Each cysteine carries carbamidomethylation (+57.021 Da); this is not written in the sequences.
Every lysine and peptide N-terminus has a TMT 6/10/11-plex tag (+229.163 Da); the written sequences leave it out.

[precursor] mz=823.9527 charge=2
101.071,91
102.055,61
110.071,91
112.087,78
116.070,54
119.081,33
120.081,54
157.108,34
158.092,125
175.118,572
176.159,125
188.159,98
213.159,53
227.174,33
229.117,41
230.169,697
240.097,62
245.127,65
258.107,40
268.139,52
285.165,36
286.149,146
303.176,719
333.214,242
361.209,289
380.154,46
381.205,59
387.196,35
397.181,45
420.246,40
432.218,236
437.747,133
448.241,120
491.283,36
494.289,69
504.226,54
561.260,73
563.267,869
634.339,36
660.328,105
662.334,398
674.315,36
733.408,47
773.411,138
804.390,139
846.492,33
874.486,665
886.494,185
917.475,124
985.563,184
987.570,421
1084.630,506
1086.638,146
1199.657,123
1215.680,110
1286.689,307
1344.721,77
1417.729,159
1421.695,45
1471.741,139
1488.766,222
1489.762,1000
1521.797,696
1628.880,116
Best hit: MSDVVLLVEEQR
Assignment confidence: high
PTMs: only the fixed ones
Monoisotopic mass: 1645.8912 Da
Precursor error: -0.2 ppm
Intensity explained: 68%
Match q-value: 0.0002
Species: Nematostella vectensis
Identified fragments: 101.071: Q immonium, 102.055: E immonium, 112.087: R-NH3 immonium, 157.108: y1-H2O+, 158.092: y1-NH3+, 175.118: y1+, 213.159: int. VL, 227.174: int. LL, 229.117: int. VE, 230.169: whole tag, 240.097: int. EQ-H2O, 258.107: int. EQ, 285.165: y2-H2O+, 286.149: y2-NH3+, 303.176: y2+, 333.214: a1+, 361.209: b1+, 420.246: a2+, 432.218: y3+, 448.241: b2+, 561.260: y4+, 563.267: b3+, 634.339: a4+, 660.328: y5+, 662.334: b4+, 773.411: y6+, 846.492: a6+, 874.486: b6+, 886.494: y7+, 985.563: y8+, 987.570: b7+, 1084.630: y9+, 1086.638: b8+, 1199.657: y10+, 1215.680: b9+, 1286.689: y11+, 1344.721: b10+

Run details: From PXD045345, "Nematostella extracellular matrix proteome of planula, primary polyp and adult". The sample comes from Nematostella vectensis. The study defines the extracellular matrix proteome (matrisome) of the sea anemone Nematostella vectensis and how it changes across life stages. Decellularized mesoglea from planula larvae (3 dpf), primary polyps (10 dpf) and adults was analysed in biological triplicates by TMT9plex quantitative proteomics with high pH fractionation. The sample: material: decellularized mesoglea (extracellular matrix). Protease used: trypsin. Which instrument? Q Exactive.